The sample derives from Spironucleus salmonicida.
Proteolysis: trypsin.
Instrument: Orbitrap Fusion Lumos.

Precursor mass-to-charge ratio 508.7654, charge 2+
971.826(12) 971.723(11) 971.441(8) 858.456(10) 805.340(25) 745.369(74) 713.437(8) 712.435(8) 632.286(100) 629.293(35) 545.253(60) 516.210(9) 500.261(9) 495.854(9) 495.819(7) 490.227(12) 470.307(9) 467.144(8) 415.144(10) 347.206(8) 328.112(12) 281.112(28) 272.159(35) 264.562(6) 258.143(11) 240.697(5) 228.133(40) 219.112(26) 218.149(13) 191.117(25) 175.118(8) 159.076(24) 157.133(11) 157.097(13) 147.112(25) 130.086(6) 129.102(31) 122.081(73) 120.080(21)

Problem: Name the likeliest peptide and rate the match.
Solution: TGLLSPDDAK 99%

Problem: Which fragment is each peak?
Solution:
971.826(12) [unknown] 971.723(11) [unknown] 971.441(8) [unknown] 858.456(10) [y8] 805.340(25) [unknown] 745.369(74) [y7] 713.437(8) [unknown] 712.435(8) [unknown] 632.286(100) [y6] 629.293(35) [unknown] 545.253(60) [y5] 516.210(9) [unknown] 500.261(9) [unknown] 495.854(9) [unknown] 495.819(7) [unknown] 490.227(12) [unknown] 470.307(9) [unknown] 467.144(8) [unknown] 415.144(10) [internal SPDD] 347.206(8) [unknown] 328.112(12) [internal PDD] 281.112(28) [unknown] 272.159(35) [b3] 264.562(6) [unknown] 258.143(11) [unknown] 240.697(5) [unknown] 228.133(40) [unknown] 219.112(26) [unknown] 218.149(13) [y2] 191.117(25) [unknown] 175.118(8) [unknown] 159.076(24) [b2] 157.133(11) [unknown] 157.097(13) [unknown] 147.112(25) [y1] 130.086(6) [y1-NH3] 129.102(31) [y1-H2O] 122.081(73) [unknown] 120.080(21) [unknown]

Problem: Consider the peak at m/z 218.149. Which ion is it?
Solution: The peak at m/z 218.149 belongs to y2, i.e. the last 2 residues (AK), charge 1+.

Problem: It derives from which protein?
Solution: Uncharacterized protein (SS50377_17737, V6LPP6), residues 997 to 1006.

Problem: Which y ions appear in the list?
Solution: y1, y2, y5, y6, y7 and y8.

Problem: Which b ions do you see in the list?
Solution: b2 and b3.